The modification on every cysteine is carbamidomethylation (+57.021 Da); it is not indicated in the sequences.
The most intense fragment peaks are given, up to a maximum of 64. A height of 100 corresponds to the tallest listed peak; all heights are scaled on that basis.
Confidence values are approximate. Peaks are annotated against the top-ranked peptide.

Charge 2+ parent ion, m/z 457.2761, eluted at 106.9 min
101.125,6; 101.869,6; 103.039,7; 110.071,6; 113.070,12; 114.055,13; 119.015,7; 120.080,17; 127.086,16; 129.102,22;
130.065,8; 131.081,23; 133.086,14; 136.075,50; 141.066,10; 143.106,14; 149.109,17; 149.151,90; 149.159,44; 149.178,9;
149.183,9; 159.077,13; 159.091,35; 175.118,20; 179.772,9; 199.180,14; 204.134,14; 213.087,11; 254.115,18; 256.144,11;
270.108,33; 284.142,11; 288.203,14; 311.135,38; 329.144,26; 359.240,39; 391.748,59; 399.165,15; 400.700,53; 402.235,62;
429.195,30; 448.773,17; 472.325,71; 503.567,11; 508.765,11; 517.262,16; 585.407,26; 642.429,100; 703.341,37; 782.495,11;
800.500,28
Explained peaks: y6 642.429; y4 472.325; y8-H2O++ 391.748; y3 359.240; b4-H2O 311.135; y8 800.500; b4 329.144; y5 585.407; y1 175.118; b3-H2O 254.115; y2 288.203; b1 114.055; y8-H2O 782.495
Possible peptides:
1. [Acetyl]-AGTGLLALR 0.99
Modified residues: acetylation on the N-terminus
Formula: C40H72N12O12
Share of listed intensity explained: 37%
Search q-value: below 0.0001
Residues whose order the peaks leave open: G2-T3

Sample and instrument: Species of origin: Homo sapiens. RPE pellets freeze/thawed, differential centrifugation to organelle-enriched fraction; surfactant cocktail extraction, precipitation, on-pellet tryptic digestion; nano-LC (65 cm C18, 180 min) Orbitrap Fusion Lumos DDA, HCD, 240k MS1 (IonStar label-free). Sample conditions: material: retinal pigment epithelium, organelle-enriched fraction; clinical group: early AMD (Minnesota Grading System stage 2). Peptides were produced with trypsin as the protease. Tandem mass spectra were obtained on Orbitrap Fusion Lumos.